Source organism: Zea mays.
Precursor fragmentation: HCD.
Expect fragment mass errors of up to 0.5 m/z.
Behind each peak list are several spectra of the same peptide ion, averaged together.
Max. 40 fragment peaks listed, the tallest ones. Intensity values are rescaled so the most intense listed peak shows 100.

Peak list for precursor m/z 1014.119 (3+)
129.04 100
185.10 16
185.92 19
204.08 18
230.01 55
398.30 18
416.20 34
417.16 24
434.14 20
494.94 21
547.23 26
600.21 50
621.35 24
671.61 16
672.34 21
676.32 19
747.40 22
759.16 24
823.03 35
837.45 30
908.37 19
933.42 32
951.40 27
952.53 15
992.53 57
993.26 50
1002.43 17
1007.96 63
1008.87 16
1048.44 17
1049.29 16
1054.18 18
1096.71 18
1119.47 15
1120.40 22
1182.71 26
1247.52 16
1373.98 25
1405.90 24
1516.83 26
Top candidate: TKTETDGDAM[Oxidation]DVDKPSN[Deamidated]VADGEAELGTEK
Posterior probability: 0.90
Close rivals: -
Modified residues: oxidation on M10 and deamidation on N17; Explained intensity: 50%; Residues the ladder does not order: T1-K2, T3-D8, A9-D13, P15-V18, G21-E22, G26-K29
Matched peaks: 129.04 y1-H2O; 230.01 b2; 434.14 y4; 547.23 y5; 676.32 y6; 747.40 y7; 759.16 y15++; 823.03 y16++; 933.42 y9; 1007.96 prec-H2O+++; 1048.44 y10; 1054.18 b20++; 1096.71 y21++; 1119.47 y11; 1182.71 y23++ or b23++; 1247.52 b24++; 1373.98 b27-H2O++; 1405.90 y27++